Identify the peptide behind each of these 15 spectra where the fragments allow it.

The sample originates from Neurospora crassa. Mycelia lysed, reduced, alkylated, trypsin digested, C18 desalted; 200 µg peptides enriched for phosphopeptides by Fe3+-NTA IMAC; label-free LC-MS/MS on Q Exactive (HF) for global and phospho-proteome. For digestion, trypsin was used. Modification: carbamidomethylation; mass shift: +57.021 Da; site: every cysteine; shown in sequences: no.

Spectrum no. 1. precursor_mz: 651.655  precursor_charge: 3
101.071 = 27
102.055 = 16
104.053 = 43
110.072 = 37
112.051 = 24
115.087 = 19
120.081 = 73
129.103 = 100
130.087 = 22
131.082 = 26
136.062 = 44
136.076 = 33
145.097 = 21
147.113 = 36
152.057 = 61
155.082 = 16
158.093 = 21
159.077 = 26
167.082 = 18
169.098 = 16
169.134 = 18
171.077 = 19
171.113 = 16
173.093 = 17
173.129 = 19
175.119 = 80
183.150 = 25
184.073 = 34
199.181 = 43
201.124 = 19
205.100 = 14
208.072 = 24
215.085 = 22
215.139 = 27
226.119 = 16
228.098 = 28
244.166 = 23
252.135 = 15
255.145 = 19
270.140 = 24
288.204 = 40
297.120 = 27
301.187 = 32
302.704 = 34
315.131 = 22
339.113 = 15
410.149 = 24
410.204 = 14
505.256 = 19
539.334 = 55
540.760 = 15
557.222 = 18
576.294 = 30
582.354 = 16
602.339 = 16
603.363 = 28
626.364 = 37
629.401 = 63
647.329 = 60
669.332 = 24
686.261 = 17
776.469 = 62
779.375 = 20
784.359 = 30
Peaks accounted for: 175.119 [y1], 539.334 [y5], 626.364 [y6], 540.760 [y10 2+], 158.093 [y1-NH3], 255.145 [y2-NH3]
Leading candidate: KLSRDDSASS[Phospho]SLSPVAPR
ID confidence: unlikely
Other possibilities: KLSRDDSASSS[Phospho]LSPVAPR - unlikely; KLSRDDSAS[Phospho]SSLSPVAPR - unlikely; KLS[Phospho]RDDSASSSLSPVAPR - unlikely
Positional isomers that this scan does not fully resolve.

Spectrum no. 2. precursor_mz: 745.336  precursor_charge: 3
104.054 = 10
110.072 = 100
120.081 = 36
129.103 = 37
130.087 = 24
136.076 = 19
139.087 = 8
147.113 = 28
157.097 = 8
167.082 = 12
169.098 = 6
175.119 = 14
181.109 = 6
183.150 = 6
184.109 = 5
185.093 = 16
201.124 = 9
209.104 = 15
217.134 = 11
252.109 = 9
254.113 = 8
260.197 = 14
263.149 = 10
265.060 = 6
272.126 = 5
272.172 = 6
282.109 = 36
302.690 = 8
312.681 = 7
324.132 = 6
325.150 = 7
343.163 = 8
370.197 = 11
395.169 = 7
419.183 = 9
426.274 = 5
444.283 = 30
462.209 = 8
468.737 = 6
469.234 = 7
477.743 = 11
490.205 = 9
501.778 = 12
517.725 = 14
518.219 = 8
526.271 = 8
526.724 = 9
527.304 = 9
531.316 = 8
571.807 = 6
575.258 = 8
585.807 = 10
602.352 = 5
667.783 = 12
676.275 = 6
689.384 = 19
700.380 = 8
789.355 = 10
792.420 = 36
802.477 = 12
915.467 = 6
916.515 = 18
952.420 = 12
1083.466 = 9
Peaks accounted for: 147.113 [y1], 260.197 [y2], 444.283 [y4], 531.316 [y5], 602.352 [y6], 689.384 [y7], 802.477 [y8], 916.515 [y9], 265.060 [b2], 129.103 [y1-H2O], 130.087 [y1-NH3], 426.274 [y4-H2O], 167.082 [b2-H3PO4], 282.109 [b3-H3PO4], 490.205 [b5-H3PO4], 676.275 [b7-H3PO4], 789.355 [b8-H3PO4], 952.420 [b9-H3PO4], 1083.466 [b10-H3PO4], 667.783 [b12-H3PO4 2+], 157.097 [internal-SP-CO], 181.109 [internal-AH-CO], 185.093 [internal-SP], 201.124 [internal-LS], 209.104 [internal-AH], 252.109 [internal-HN], 254.113 [internal-SPS-H2O], 272.126 [internal-SPS], 324.132 [internal-DAH], 343.163 [internal-SASP], 395.169 [internal-DAHA], 104.054 [imm M], 110.072 [imm H], 136.076 [imm Y]
Leading candidate: S[Phospho]PDAHADLYMHNLSASPSLK
ID confidence: confident
Backbone bonds with an ion: 9 of 19
Protein: HAD-superfamily hydrolase (cut-1, V5IM63)
Location: 86-105

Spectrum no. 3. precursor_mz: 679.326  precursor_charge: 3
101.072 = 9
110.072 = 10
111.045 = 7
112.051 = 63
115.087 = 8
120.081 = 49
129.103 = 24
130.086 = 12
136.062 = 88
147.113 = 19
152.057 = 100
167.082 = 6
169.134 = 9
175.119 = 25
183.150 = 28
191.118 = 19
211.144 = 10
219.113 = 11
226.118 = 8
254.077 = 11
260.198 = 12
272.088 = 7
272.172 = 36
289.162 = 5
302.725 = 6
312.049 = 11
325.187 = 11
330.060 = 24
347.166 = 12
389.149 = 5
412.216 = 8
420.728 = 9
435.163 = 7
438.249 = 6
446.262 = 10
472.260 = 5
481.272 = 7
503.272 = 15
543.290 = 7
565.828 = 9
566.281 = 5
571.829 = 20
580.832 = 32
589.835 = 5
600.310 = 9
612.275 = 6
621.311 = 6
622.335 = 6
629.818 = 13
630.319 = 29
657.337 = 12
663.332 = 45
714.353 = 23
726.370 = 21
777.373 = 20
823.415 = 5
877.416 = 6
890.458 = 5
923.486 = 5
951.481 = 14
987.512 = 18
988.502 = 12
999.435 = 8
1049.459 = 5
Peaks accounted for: 147.113 [y1], 566.281 [y6], 663.332 [y7], 777.373 [y8], 890.458 [y9], 987.512 [y10], 219.113 [b2], 503.272 [b4], 1049.459 [b9], 129.103 [y1-H2O], 130.086 [y1-NH3], 726.370 [b7-H3PO4], 823.415 [b8-H3PO4], 412.216 [b8-H3PO4 2+], 951.481 [b9-H3PO4], 191.118 [a2], 325.187 [internal-PIN], 101.072 [imm Q], 120.081 [imm F]
Leading candidate: FAQRPGS[Phospho]PQPINPGSSSTK
ID confidence: confident
Backbone bonds with an ion: 8 of 18
Protein: histidine kinase (NCU01823, Q7RWB9)
Location: 2388-2406

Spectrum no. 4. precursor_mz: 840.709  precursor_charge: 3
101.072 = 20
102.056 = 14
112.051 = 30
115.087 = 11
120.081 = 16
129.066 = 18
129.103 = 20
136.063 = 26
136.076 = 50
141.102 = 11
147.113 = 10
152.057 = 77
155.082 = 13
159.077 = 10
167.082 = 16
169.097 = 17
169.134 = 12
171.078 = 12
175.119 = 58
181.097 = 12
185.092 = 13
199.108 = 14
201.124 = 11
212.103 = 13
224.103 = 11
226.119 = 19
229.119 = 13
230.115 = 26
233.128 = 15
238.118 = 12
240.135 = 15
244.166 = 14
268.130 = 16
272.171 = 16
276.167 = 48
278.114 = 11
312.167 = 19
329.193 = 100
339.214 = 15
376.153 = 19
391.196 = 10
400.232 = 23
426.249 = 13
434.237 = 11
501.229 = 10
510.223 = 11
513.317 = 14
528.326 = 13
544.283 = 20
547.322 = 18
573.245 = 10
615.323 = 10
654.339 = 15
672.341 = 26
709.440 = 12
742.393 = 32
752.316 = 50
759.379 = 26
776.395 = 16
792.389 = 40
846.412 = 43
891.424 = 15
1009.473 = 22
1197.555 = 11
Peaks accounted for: 175.119 [y1], 329.193 [y3], 544.283 [y5], 615.323 [y6], 672.341 [y7], 759.379 [y8], 846.412 [y9], 1009.473 [y10], 1197.555 [y12], 752.316 [b6], 312.167 [y3-NH3], 120.081 [b2-NH3 2+], 339.214 [b3-H2O], 426.249 [b4-H3PO4], 654.339 [b6-H3PO4], 510.223 [b9-H2O 2+], 212.103 [internal-AAS-H2O], 230.115 [internal-AAS], 501.229 [internal-PSTSGA], 101.072 [imm Q], 136.076 [imm Y]
Leading candidate: RVTS[Phospho]PMPSTSGAASTYSSGASQPGR
ID confidence: likely
Other possibilities: RVT[Phospho]SPMPSTSGAASTYSSGASQPGR - unlikely
Positional isomers that this scan does not fully resolve.
Protein: SH3 domain signaling protein (NCU01883, Q7SHC3)
Location: 302-326

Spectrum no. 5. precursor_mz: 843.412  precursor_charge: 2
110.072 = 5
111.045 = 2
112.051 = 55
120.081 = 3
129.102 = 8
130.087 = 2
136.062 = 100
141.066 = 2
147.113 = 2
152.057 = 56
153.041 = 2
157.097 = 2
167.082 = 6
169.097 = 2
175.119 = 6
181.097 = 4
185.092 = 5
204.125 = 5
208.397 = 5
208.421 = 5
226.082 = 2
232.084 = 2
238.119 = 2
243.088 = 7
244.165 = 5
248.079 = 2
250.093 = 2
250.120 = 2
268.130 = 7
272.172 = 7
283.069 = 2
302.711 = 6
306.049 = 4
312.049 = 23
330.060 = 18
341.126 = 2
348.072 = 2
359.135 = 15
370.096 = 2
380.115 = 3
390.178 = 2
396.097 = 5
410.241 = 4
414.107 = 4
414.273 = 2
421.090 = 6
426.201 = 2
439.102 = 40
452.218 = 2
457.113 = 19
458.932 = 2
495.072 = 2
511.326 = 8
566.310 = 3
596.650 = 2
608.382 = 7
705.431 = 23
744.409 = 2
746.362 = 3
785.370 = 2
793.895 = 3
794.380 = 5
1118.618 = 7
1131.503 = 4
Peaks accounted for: 147.113 [y1], 414.273 [y4], 511.326 [y5], 608.382 [y6], 705.431 [y7], 1118.618 [y12], 283.069 [b2], 129.102 [y1-H2O], 130.087 [y1-NH3], 185.092 [b2-H3PO4]
Leading candidate: TT[Phospho]PSTPSSAAPPPPVAK
ID confidence: possible
Other possibilities: T[Phospho]TPSTPSSAAPPPPVAK - unlikely; TTPST[Phospho]PSSAAPPPPVAK - unlikely
Positional isomers that this scan does not fully resolve.
Protein: VPS9 domain-containing protein (NCU06435, U9W2R8)
Location: 680-696

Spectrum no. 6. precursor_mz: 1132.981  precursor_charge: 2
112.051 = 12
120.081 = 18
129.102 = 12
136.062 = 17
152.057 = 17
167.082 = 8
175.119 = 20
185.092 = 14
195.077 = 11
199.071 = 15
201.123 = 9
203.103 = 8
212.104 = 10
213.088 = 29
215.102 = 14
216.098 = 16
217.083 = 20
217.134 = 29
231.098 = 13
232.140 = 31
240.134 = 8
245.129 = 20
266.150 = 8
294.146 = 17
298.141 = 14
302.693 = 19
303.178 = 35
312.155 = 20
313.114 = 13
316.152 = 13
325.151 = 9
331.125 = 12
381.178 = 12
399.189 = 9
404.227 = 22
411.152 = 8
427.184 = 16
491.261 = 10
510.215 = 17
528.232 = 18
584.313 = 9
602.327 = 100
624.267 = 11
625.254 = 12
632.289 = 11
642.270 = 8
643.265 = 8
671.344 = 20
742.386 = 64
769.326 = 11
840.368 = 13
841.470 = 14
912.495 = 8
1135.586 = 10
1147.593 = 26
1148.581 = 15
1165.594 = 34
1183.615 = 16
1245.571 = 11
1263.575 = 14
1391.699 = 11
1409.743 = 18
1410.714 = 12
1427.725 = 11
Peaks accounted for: 175.119 [y1], 232.140 [y2], 303.178 [y3], 404.227 [y4], 602.327 [y6], 769.326 [y7], 840.368 [y8], 231.098 [b2], 584.313 [y6-H2O], 671.344 [y7-H3PO4], 742.386 [y8-H3PO4], 912.495 [y10-H3PO4], 1263.575 [y13-H3PO4], 632.289 [y13-H3PO4 2+], 213.088 [b2-H2O], 312.155 [b3-H2O], 427.184 [b4-H2O], 528.232 [b5-H2O], 642.270 [b6-H2O], 203.103 [a2], 167.082 [internal-PS-H2O], 185.092 [internal-PS], 199.071 [internal-DT-H2O], 201.123 [internal-TV], 212.104 [internal-NP], 215.102 [internal-VD], 216.098 [internal-TN], 217.083 [internal-DT], 217.134 [internal-PF-CO], 245.129 [internal-PF], 298.141 [internal-TVD-H2O], 313.114 [internal-DTN-H2O], 316.152 [internal-TVD], 331.125 [internal-DTN], 120.081 [imm F]
Leading candidate: ETVDTNPFPSS[Phospho]AVAS[Phospho]PTTAGR
ID confidence: possible
Other possibilities: ETVDTNPFPS[Phospho]SAVAS[Phospho]PTTAGR - possible; ETVDT[Phospho]NPFPSSAVAS[Phospho]PTTAGR - unlikely
Positional isomers that this scan does not fully resolve.
Protein: GYF domain-containing protein (NCU09657, Q7S266)
Location: 251-271

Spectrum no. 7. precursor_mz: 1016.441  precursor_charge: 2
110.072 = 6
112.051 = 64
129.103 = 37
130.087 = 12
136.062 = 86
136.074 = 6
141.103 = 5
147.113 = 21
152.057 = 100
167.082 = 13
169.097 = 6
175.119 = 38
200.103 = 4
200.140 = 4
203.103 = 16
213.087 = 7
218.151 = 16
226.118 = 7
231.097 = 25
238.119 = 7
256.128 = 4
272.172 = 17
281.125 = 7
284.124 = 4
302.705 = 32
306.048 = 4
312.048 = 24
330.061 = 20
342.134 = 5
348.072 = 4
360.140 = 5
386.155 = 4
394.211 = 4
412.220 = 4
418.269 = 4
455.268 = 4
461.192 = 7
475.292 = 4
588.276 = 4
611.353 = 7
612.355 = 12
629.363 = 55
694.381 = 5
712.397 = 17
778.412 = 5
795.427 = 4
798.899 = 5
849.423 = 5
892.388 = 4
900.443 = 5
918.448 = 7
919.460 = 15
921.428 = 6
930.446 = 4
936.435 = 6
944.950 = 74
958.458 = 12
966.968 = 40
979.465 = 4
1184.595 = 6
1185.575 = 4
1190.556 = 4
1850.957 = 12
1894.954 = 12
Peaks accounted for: 147.113 [y1], 218.151 [y2], 418.269 [y4], 475.292 [y5], 629.363 [y7], 231.097 [b2], 360.140 [b3], 461.192 [b4], 129.103 [y1-H2O], 130.087 [y1-NH3], 200.140 [y2-H2O], 611.353 [y7-H2O], 712.397 [y8-H3PO4], 892.388 [y17-H2O 2+], 213.087 [b2-H2O], 342.134 [b3-H2O], 203.103 [a2], 412.220 [internal-PGGSL], 110.072 [imm H]
Leading candidate: TEETATS[Phospho]AHLTT[Phospho]PGGSLAK
ID confidence: possible
Other possibilities: TEETAT[Phospho]SAHLTT[Phospho]PGGSLAK - unlikely; TEETATSAHLT[Phospho]T[Phospho]PGGSLAK - unlikely; TEET[Phospho]ATSAHLTT[Phospho]PGGSLAK - unlikely
Positional isomers that this scan does not fully resolve.
Protein: Erythromycin esterase (NCU00222, U9W362)
Location: 471-489

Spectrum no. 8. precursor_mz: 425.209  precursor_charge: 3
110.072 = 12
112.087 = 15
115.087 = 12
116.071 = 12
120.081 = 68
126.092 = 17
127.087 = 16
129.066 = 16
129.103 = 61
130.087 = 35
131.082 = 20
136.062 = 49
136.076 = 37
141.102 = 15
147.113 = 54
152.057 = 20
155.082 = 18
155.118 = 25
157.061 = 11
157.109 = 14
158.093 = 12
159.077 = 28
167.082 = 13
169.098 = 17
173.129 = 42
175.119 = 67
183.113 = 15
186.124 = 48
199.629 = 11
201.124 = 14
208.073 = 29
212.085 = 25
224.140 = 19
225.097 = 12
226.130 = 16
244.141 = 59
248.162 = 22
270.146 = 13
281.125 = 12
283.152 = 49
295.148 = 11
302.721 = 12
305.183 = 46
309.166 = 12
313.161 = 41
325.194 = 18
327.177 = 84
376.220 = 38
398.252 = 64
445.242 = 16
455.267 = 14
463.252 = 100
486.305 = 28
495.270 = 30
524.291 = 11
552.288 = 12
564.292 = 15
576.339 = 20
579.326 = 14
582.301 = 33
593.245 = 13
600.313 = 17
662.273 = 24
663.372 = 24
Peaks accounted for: 147.113 [y1], 248.162 [y2], 305.183 [y3], 376.220 [y4], 463.252 [y5], 576.339 [y6], 663.372 [y7], 244.141 [b2], 129.103 [y1-H2O], 130.087 [y1-NH3], 116.071 [y2-NH3 2+], 445.242 [y5-H2O], 226.130 [b2-H2O], 313.161 [b3-H3PO4], 593.245 [b5-H2O], 600.313 [b6-H3PO4], 112.087 [imm R-NH3]
Leading candidate: RSS[Phospho]LSSLSAGTK
ID confidence: likely
Other possibilities: RSSLS[Phospho]SLSAGTK - unlikely; RS[Phospho]SLSSLSAGTK - unlikely
Positional isomers that this scan does not fully resolve.
Protein: non-specific serine/threonine protein kinase (stk-38, Q7SBC1)
Location: 747-758

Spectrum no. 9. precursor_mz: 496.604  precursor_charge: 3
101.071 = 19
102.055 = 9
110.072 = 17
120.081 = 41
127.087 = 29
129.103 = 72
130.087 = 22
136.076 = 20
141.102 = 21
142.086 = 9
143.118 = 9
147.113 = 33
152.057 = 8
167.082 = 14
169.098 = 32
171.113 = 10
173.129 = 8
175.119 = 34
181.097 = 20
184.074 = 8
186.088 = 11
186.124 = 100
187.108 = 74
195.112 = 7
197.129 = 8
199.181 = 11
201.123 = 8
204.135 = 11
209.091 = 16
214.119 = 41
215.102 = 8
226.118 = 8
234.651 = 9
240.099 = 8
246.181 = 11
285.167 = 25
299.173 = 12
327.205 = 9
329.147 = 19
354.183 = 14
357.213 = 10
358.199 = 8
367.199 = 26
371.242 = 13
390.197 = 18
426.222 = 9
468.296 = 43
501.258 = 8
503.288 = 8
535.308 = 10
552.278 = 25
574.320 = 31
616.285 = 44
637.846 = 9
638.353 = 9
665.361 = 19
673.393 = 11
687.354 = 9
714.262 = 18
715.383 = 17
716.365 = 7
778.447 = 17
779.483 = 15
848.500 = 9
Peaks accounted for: 175.119 [y1], 371.242 [y3], 186.124 [y3 2+], 468.296 [y4], 234.651 [y4 2+], 779.483 [y7], 637.846 [y11 2+], 214.119 [b2], 848.500 [y8-H3PO4], 638.353 [y11 2+ M+1]
Leading candidate: VNSLKS[Phospho]PTLPPVR
ID confidence: probable
Other possibilities: VNS[Phospho]LKSPTLPPVR - unlikely
Positional isomers that this scan does not fully resolve.
Backbone bonds with an ion: 5 of 12
Protein: Sec7 domain-containing protein (NCU02347, Q7S408)
Location: 476-488

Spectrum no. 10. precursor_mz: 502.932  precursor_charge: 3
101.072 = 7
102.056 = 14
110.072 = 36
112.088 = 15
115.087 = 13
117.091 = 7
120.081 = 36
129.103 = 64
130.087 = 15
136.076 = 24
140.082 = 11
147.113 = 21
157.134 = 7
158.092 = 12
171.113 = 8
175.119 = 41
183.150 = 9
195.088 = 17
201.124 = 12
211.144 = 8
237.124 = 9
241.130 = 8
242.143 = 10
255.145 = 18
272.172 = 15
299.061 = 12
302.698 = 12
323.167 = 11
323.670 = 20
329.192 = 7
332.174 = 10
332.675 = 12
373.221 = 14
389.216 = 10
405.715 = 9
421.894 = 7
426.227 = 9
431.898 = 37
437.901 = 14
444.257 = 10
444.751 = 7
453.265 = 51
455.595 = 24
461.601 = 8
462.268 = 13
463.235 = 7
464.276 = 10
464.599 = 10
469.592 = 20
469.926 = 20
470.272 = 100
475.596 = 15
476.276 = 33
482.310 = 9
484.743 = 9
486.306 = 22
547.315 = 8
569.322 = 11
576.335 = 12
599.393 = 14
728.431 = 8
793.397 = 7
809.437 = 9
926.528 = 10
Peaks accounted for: 175.119 [y1], 272.172 [y2], 373.221 [y3], 486.306 [y4], 599.393 [y5], 728.431 [y6], 926.528 [y8], 158.092 [y1-NH3], 255.145 [y2-NH3], 576.335 [y10-H3PO4 2+], 241.130 [b2-NH3], 242.143 [b4-H3PO4 2+], 405.715 [b7-H3PO4 2+], 569.322 [b10-H3PO4 2+], 470.272 [p-H3PO4 3+], 102.056 [imm E], 112.088 [imm R-NH3]
Leading candidate: TRS[Phospho]RPTELLTPR
ID confidence: probable
Backbone bonds with an ion: 7 of 11
Protein: DH domain-containing protein (NCU10282, A7UW66)
Location: 1960-1971

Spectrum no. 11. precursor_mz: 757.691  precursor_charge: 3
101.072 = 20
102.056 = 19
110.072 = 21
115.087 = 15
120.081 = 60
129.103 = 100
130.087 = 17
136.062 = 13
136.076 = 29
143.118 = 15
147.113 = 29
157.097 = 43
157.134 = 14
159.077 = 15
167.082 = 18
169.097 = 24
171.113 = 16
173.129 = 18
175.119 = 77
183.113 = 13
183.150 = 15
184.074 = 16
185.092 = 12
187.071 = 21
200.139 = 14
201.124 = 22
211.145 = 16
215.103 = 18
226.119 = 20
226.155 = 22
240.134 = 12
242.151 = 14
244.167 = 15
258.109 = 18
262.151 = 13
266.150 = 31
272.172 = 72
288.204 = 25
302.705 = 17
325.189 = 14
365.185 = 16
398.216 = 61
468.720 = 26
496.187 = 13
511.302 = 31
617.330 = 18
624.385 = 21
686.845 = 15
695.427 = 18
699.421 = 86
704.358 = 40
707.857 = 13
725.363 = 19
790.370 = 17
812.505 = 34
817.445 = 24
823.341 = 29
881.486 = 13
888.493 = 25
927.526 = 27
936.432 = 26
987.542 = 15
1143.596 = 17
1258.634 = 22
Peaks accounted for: 175.119 [y1], 272.172 [y2], 496.187 [y4], 823.341 [b7], 936.432 [b8], 468.720 [b8 2+], 398.216 [y4-H3PO4], 511.302 [y5-H3PO4], 624.385 [y6-H3PO4], 704.358 [y6-H2O], 695.427 [y7-H3PO4], 881.486 [y9-H3PO4], 120.081 [b2-NH3 2+], 725.363 [b7-H3PO4], 258.109 [internal-DAA]
Leading candidate: RVNS[Phospho]ATNIVDAADAAILGS[Phospho]PR
ID confidence: possible
Other possibilities: RVNSAT[Phospho]NIVDAADAAILGS[Phospho]PR - possible
Positional isomers that this scan does not fully resolve.
Protein: Ubiquitin-like protease family profile domain-containing protein (NCU01366, V5IP91)
Location: 252-272

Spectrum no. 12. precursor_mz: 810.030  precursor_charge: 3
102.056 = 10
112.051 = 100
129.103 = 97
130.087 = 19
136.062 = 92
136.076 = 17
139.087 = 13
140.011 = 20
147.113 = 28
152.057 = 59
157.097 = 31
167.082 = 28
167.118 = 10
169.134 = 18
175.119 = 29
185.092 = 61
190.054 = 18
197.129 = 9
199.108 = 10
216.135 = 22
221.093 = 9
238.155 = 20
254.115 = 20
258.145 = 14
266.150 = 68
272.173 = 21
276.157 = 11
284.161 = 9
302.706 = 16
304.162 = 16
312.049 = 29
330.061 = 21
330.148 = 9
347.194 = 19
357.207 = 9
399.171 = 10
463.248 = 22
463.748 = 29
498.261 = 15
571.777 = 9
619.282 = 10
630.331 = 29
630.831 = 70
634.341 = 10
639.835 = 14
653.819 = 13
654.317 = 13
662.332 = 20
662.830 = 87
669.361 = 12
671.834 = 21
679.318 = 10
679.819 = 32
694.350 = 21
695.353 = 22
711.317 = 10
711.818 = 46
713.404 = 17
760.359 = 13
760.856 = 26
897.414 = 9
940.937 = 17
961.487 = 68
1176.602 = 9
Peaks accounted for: 147.113 [y1], 276.157 [y2], 347.194 [y3], 634.341 [y6], 961.487 [y9], 1176.602 [y11], 897.414 [y17 2+], 940.937 [y18 2+], 185.092 [b2], 129.103 [y1-H2O], 130.087 [y1-NH3], 258.145 [y2-H2O], 167.082 [b2-H2O], 254.115 [b3-H3PO4], 157.097 [a2], 266.150 [internal-PVS-H2O], 284.161 [internal-PVS], 102.056 [imm E]
Leading candidate: SPS[Phospho]PVSSTDNEASKPTESSLAEK
ID confidence: possible
Other possibilities: S[Phospho]PSPVSSTDNEASKPTESSLAEK - unlikely
Positional isomers that this scan does not fully resolve.
Protein: Inositol hexakisphosphate and diphosphoinositol-pentakisphosphate kinase (NCU07010, V5IPD8)
Location: 1380-1402

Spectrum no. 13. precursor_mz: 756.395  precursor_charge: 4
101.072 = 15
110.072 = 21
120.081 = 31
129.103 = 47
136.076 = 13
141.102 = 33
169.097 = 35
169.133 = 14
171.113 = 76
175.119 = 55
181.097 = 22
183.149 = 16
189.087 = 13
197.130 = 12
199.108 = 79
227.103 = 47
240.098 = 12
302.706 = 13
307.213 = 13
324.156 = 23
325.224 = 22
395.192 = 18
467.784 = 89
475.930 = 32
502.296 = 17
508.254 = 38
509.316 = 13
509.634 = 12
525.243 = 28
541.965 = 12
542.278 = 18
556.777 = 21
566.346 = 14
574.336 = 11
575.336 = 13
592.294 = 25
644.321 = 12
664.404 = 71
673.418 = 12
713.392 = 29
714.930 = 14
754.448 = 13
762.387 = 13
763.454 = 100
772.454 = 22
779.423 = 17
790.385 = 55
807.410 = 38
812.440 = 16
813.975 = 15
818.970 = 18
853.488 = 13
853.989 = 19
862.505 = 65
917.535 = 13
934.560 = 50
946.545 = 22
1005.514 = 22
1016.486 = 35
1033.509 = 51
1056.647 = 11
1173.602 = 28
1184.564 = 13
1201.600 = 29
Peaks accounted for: 175.119 [y1], 934.560 [y9], 467.784 [y9 2+], 713.392 [y13 2+], 475.930 [y13 3+], 812.440 [y15 2+], 541.965 [y15 3+], 807.410 [b7], 1033.509 [b9], 1201.600 [b11], 917.535 [y9-NH3], 502.296 [y10-H3PO4 2+], 566.346 [y11-H3PO4 2+], 664.404 [y13-H3PO4 2+], 714.930 [y14-H3PO4 2+], 763.454 [y15-H3PO4 2+], 813.975 [y16-H3PO4 2+], 862.505 [y17-H3PO4 2+], 946.545 [y19-H3PO4 2+], 240.098 [b2-H2O], 525.243 [b4-NH3], 790.385 [b7-NH3], 1016.486 [b9-NH3], 508.254 [b9-H2O 2+], 556.777 [b10-H2O 2+], 1184.564 [b11-NH3], 592.294 [b11-H2O 2+], 101.072 [a1], 779.423 [a7], 1005.514 [a9], 1173.602 [a11], 141.102 [internal-PA-CO], 169.097 [internal-PA], 169.133 [internal-PV-CO], 171.113 [internal-PT-CO], 181.097 [internal-PT-H2O], 197.130 [internal-PV], 199.108 [internal-PT], 227.103 [internal-PE], 324.156 [internal-PEP], 325.224 [internal-PVK], 395.192 [internal-PAPE]
Leading candidate: QEQRPPAPEPAPTPTPVKS[Phospho]PPRGPAALR
ID confidence: probable
Backbone bonds with an ion: 7 of 27
Protein: Uncharacterized protein (NCU01527, Q7RY63)
Location: 424-451

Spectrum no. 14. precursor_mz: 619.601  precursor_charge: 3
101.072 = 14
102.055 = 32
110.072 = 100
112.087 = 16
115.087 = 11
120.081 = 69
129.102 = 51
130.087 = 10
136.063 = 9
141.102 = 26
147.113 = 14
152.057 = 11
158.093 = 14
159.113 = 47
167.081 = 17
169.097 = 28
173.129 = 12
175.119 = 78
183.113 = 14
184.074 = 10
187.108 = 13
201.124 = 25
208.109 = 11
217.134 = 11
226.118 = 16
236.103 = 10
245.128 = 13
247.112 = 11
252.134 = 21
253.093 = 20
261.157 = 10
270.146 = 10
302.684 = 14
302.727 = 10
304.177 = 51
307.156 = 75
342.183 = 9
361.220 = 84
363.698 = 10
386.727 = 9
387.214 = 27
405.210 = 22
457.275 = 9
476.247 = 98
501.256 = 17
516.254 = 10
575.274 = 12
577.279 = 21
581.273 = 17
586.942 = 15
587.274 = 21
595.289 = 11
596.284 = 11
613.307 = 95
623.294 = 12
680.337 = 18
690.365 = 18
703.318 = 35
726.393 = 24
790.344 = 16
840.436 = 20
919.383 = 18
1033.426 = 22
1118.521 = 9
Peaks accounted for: 175.119 [y1], 361.220 [y3], 476.247 [y4], 613.307 [y5], 307.156 [y5 2+], 726.393 [y6], 363.698 [y6 2+], 840.436 [y7], 304.177 [b2], 158.093 [y1-NH3], 595.289 [y5-H2O], 596.284 [y5-NH3], 387.214 [b3-H3PO4], 501.256 [b4-H3PO4], 703.318 [b6-H3PO4], 790.344 [b7-H3PO4], 919.383 [b8-H3PO4], 1033.426 [b9-H3PO4], 586.942 [p-H3PO4 3+], 159.113 [internal-SV-CO], 169.097 [internal-SV-H2O], 187.108 [internal-SV], 253.093 [internal-HD], 102.055 [imm E], 110.072 [imm H], 112.087 [imm R-NH3], 120.081 [imm F], 587.274 [p-H3PO4 3+ M+1]
Leading candidate: RFT[Phospho]NSDSENLHDSVR
ID confidence: likely
Other possibilities: RFTNS[Phospho]DSENLHDSVR - unlikely
Positional isomers that this scan does not fully resolve.
Protein: Myosin type-2 heavy chain 2 (myo2, Q7SF97)
Location: 1689-1703

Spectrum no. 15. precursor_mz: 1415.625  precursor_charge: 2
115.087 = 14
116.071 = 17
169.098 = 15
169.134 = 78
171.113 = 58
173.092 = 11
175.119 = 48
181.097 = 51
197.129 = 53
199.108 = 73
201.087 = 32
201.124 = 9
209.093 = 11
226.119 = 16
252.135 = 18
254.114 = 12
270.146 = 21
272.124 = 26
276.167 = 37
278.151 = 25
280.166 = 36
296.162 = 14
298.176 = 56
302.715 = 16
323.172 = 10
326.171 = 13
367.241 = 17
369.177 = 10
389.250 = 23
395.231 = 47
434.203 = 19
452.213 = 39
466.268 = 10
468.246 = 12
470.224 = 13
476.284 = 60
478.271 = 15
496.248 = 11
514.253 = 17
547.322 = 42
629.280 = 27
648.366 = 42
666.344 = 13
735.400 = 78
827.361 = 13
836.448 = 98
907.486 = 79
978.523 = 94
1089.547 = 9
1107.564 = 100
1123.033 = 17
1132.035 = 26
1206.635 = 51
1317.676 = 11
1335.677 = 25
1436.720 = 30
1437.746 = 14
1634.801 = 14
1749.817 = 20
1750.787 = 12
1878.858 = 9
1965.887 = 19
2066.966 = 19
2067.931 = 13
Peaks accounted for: 175.119 [y1], 276.167 [y2], 389.250 [y3], 476.284 [y4], 547.322 [y5], 648.366 [y6], 735.400 [y7], 836.448 [y8], 907.486 [y9], 978.523 [y10], 1107.564 [y11], 1206.635 [y12], 1335.677 [y13], 1436.720 [y14], 201.087 [b2], 272.124 [b3], 369.177 [b4], 470.224 [b5], 666.344 [b7], 1089.547 [y11-H2O], 1317.676 [y13-H2O], 1634.801 [y16-H3PO4], 1749.817 [y17-H3PO4], 1878.858 [y18-H3PO4], 1965.887 [y19-H3PO4], 1132.035 [y22-H3PO4 2+], 254.114 [b3-H2O], 452.213 [b5-H2O], 173.092 [a2], 169.098 [internal-AP], 169.134 [internal-PV-CO], 171.113 [internal-PT-CO], 181.097 [internal-PT-H2O], 197.129 [internal-PV], 199.108 [internal-PT], 201.124 [internal-VT], 252.135 [internal-APT-H2O], 270.146 [internal-APT], 278.151 [internal-PTP-H2O], 280.166 [internal-TPV-H2O], 296.162 [internal-PTP], 298.176 [internal-TPV], 395.231 [internal-PTPV], 514.253 [internal-PVTSE], 629.280 [internal-PVTSED]
Leading candidate: EAAPTPVTSEDS[Phospho]ETEVEAATSTASLTR
ID confidence: probable
Backbone bonds with an ion: 19 of 26
Protein: ER membrane protein (pkr1, Q7SE67)
Location: 85-111